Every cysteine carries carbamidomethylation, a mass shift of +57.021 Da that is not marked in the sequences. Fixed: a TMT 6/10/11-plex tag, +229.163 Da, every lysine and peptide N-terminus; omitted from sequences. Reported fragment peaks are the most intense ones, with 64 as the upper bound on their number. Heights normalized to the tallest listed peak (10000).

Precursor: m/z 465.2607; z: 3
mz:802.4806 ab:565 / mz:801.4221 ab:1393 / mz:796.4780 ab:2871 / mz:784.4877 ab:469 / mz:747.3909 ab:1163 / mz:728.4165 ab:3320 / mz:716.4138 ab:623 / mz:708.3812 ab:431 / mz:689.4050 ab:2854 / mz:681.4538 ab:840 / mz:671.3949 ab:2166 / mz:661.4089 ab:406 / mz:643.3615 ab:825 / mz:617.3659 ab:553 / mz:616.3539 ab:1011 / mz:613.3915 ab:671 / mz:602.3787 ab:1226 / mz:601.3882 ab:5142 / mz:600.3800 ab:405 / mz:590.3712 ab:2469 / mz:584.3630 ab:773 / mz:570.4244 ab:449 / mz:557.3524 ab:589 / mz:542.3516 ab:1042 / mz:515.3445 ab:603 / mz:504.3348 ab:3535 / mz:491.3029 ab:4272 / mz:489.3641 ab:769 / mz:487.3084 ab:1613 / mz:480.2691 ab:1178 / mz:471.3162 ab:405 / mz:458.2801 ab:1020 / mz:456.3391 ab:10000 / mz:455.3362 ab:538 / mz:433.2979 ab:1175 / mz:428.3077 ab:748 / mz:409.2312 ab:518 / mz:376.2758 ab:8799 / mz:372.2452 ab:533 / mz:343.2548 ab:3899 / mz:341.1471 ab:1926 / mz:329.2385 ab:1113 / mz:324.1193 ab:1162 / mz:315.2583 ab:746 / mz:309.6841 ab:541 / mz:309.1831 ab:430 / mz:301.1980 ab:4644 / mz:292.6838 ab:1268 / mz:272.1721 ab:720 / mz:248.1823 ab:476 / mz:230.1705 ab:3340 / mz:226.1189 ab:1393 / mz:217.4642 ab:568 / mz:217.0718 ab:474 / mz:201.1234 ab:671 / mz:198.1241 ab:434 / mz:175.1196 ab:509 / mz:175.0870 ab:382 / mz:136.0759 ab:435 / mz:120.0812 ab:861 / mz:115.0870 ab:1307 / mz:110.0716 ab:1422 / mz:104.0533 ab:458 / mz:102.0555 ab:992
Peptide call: LDVEDIAHPR (fairly confident)
PTMs: only the fixed ones
Mass error: +2.8 ppm
Matched intensity: 17%
Bond coverage: 9 of 9
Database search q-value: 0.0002
Species: Rattus norvegicus
Observed mass: 1392.760 Da
Stretches of unproven order: none
Ions assigned: 343.2548 b1+; 230.1705 cleaved tag; 110.0716 imm(H); 801.4221 b5+; 480.2691 y4+; 458.2801 b2+; 102.0555 imm(E); 315.2583 a1+; 272.1721 y2+; 557.3524 b3+; 409.2312 y3+; 175.1196 y1+; 708.3812 y6+

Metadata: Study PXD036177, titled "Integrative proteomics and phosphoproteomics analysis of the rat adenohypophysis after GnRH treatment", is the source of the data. The sample material stems from Rattus norvegicus. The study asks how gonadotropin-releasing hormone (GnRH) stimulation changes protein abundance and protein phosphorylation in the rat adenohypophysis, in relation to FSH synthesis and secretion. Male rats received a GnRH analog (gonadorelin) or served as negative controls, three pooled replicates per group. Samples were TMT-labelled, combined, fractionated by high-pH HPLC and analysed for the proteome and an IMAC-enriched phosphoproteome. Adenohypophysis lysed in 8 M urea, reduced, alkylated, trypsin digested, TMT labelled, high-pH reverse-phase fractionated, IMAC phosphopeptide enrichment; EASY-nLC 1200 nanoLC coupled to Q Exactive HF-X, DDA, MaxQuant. Enzymatic digestion was performed using trypsin. How were the ions fragmented? By HCD.